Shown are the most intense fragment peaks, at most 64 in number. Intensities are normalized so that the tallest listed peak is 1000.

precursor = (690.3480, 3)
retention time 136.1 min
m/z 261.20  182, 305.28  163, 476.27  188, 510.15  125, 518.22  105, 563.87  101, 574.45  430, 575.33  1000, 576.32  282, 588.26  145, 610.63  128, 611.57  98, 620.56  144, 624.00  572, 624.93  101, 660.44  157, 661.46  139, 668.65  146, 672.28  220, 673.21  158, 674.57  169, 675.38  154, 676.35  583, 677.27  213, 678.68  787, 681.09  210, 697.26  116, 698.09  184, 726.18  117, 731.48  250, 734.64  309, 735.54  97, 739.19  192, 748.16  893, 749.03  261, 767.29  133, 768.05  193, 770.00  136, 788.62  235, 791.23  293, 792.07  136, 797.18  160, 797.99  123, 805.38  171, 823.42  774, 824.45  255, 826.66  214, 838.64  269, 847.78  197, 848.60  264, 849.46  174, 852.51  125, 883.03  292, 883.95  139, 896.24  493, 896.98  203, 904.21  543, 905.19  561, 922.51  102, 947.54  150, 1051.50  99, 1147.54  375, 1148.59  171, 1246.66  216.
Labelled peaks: 518.22 [y4], 575.33 [y5], 676.35 [y6], 823.42 [y7], 922.51 [y8], 1051.50 [y9], 905.19 [y16 2+], 261.20 [b2], 476.27 [b4], 947.54 [b8], 1147.54 [b10], 574.45 [b10 2+], 1246.66 [b11], 624.00 [b11 2+], 748.16 [b13 2+], 805.38 [y7-H2O], 576.32 [y5 iso1], 677.27 [y6 iso1], 824.45 [y7 iso1], 1148.59 [b10 iso1]
Candidate peptides:
  FLSQPFQVAEVFTGQE[Carbamidomethyl]GK [0.65]
  FLSQPFQVAEVFTGQEGK[Carbamidomethyl] [0.05]
  something else [0.30]
The peaks do not settle the modification site.
Precursor neutral mass: 2068.022 Da

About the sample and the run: Taxon: Magallana gigas. Sample conditions: material: gill mitochondria; extract: phosphoprotein-enriched mitochondrial proteins. Proteins were subjected to digestion with trypsin. For these spectra the fragmentation method was CID. The fragment scans are low resolution (about ±0.5 m/z).